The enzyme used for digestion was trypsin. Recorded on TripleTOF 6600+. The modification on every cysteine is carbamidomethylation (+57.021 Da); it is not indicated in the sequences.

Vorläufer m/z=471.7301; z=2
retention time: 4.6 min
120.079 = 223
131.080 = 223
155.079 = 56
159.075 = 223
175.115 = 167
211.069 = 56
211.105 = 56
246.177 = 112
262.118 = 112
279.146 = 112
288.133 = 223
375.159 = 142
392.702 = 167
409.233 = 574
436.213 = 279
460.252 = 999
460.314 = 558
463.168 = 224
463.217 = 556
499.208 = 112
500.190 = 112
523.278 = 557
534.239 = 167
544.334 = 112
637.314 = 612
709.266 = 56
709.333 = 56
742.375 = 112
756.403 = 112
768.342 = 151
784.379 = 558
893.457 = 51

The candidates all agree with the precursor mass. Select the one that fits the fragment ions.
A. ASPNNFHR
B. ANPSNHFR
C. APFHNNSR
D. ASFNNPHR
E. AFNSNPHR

The peptide is ASFNNPHR (D).

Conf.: 0.99
Interpreted peaks: 120.079 is imm F; 131.080 is a2; 159.075 is b2; 262.118 is FN internal; 288.133 is b3-H2O; 392.702 is y6++; 409.233 is y3; 436.213 is y7++; 463.217 is prec-NH3++; 523.278 is y4; 534.239 is b5; 637.314 is y5; 768.342 is b7; 784.379 is y6